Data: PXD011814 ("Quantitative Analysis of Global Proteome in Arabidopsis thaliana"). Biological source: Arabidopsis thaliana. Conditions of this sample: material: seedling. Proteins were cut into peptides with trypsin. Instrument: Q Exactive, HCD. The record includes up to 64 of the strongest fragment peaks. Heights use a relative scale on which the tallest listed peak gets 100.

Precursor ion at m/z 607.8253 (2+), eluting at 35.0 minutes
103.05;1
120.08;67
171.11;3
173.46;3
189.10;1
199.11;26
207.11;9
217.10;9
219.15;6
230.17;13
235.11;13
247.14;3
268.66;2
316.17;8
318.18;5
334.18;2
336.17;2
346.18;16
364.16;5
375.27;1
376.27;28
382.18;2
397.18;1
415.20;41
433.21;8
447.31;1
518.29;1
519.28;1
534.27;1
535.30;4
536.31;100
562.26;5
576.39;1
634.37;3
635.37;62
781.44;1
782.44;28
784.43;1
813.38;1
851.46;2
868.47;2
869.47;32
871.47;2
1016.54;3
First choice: (ac)-GVFSFVC(cam)K(tmt)
Confidence: near certain
Modifications: acetylation on the N-terminus, carbamidomethylation on C7 and a TMT 6/10/11-plex tag on K8 | Formula: C54[13C]4H88N11[15N]O14S | Calculated monoisotopic mass: 1213.6368 Da | Error: -0.6 ppm | Share of listed intensity explained: 94%
What each peak is:
m/z 536.31: y2
m/z 120.08: imm F
m/z 635.37: y3
m/z 415.20: b4-H2O
m/z 869.47: y5
m/z 376.27: y1
m/z 782.44: y4
m/z 199.11: b2
m/z 346.18: b3
m/z 235.11: int FS
m/z 230.17: whole tag
m/z 207.11: int FS-CO
m/z 217.10: int FS-H2O
m/z 316.17: int VFS-H2O
m/z 433.21: b4
m/z 219.15: int VF-CO
m/z 318.18: a3
m/z 364.16: int FSF-H2O
m/z 562.26: b5-H2O
m/z 1016.54: y6
m/z 171.11: a2
m/z 247.14: int VF
m/z 334.18: int VFS
m/z 851.46: y5-H2O
m/z 382.18: int FSF
m/z 519.28: y2-NH3
m/z 518.29: y2-H2O